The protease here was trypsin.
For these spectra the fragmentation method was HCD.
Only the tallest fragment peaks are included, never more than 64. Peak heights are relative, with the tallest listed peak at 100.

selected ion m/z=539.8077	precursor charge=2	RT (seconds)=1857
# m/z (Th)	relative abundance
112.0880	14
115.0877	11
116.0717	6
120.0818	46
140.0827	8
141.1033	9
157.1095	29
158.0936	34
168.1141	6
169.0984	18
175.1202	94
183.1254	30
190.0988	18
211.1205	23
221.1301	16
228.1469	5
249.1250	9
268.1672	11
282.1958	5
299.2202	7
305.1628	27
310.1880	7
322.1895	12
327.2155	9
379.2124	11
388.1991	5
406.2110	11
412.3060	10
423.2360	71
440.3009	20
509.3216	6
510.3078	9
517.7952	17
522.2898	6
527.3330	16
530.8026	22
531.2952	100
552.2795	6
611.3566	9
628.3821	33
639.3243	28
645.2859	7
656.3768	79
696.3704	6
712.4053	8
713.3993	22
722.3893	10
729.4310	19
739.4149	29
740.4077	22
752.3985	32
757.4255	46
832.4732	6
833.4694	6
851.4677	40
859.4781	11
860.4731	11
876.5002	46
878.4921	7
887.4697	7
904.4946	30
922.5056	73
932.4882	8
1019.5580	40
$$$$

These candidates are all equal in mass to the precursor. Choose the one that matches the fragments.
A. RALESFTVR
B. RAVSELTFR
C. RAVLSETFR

C, which is RAVLSETFR. Matching b and y ions: 5 for A, 12 for B and 15 for C.

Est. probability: 0.99
Labelled peaks: 175.1202 y1 +R; 322.1895 y2 +F; 423.2360 y3 +T; 552.2795 y4 +E; 752.3985 y6 +LS; 851.4677 y7 +V; 922.5056 y8 +A; 228.1469 b2 +RA; 327.2155 b3 +V; 440.3009 b4 +L; 527.3330 b5 +S; 656.3768 b6 +E; 757.4255 b7 +T; 379.2124 b7 2+; 904.4946 b8 +F; 157.1095 y1-H2O; 158.0936 y1-NH3; 305.1628 y2-NH3; 406.2110 y3-NH3; 211.1205 b2-NH3; 310.1880 b3-NH3; 509.3216 b5-H2O; 510.3078 b5-NH3; 739.4149 b7-H2O; 887.4697 b8-NH3; 299.2202 a3; 412.3060 a4; 628.3821 a6; 729.4310 a7; 876.5002 a8; 530.8026 prec-H2O 2+; 531.2952 prec-NH3 2+; 221.1301 int(TF-CO); 249.1250 int(TF); 112.0880 R-NH3 immonium; 120.0818 F immonium